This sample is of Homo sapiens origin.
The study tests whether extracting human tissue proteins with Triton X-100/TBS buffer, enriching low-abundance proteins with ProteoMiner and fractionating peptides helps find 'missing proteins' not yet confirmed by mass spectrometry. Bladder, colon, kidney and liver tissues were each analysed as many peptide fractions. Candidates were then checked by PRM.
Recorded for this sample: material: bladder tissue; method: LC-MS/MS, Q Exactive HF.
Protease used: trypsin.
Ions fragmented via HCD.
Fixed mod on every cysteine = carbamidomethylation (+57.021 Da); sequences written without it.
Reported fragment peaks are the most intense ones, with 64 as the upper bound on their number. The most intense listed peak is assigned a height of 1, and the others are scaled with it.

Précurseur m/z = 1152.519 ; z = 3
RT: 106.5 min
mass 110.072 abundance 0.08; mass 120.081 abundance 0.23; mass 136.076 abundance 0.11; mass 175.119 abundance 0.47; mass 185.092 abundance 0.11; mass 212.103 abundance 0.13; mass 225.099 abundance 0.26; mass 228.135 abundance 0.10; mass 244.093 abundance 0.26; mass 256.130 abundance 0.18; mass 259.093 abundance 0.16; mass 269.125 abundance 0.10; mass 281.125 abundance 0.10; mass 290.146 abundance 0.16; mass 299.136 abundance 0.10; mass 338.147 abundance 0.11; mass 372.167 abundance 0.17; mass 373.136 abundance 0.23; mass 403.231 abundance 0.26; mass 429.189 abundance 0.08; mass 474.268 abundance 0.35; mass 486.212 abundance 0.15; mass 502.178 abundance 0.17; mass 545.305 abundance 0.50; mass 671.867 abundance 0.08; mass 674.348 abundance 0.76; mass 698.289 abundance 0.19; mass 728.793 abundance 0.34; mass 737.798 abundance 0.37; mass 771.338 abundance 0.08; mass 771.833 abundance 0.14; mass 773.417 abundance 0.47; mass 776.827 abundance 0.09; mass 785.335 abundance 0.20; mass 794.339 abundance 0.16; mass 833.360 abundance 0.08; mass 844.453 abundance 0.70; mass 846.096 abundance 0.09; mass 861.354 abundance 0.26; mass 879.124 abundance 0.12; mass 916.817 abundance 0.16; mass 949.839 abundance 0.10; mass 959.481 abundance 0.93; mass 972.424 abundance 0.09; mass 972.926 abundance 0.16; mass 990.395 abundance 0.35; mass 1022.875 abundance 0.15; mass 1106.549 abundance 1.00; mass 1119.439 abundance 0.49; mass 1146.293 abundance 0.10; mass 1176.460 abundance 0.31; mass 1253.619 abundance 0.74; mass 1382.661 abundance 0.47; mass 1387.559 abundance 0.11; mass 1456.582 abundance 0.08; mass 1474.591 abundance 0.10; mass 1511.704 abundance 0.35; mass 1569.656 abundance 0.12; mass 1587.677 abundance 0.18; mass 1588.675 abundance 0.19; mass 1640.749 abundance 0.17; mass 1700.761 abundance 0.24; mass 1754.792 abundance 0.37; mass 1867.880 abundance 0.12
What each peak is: imm. H at 110.072; imm. F at 120.081; imm. Y at 136.076; y1 at 175.119; int PN at 212.103; b2 at 225.099; int IN at 228.135; int NE at 244.093; int EE at 259.093; int GPN at 269.125; int PNS-H2O at 281.125; y2 at 290.146; int PNS at 299.136; b3 at 372.167; int NEE at 373.136; y3 at 403.231; b4 at 429.189; y4 at 474.268; b5 at 486.212; int NEEE at 502.178; y5 at 545.305; y6 at 674.348; b7 at 698.289; b14-H2O++ at 728.793; b14++ at 737.798; y7 at 773.417; b15-H2O++ at 785.335; b15++ at 794.339; a8 at 833.360; y8 at 844.453; b8 at 861.354; y9 at 959.481; b18++ at 972.424; b18++ iso1 at 972.926; b9 at 990.395; y10 at 1106.549; b10 at 1119.439; b11 at 1176.460; y11 at 1253.619; y12 at 1382.661; b13 at 1387.559; b14-H2O at 1456.582; b14 at 1474.591; y13 at 1511.704; b15-H2O at 1569.656; b15 at 1587.677; b15 iso1 at 1588.675; y14 at 1640.749; b16 at 1700.761; y15 at 1754.792; y16 at 1867.880
Ranking:
1. SHFGGPDYEEGPNSLINEEEFFDAVEAALDR isolated at M+1 (probable)
PTMs: none
Formula: C152H216N38O55
Monoisotopic mass: 3453.5273 Da
Bonds covered: 27 of 30
Organism: Homo sapiens
Order not fixed by the main ion series: S1-H2, P6-D7, P12-N13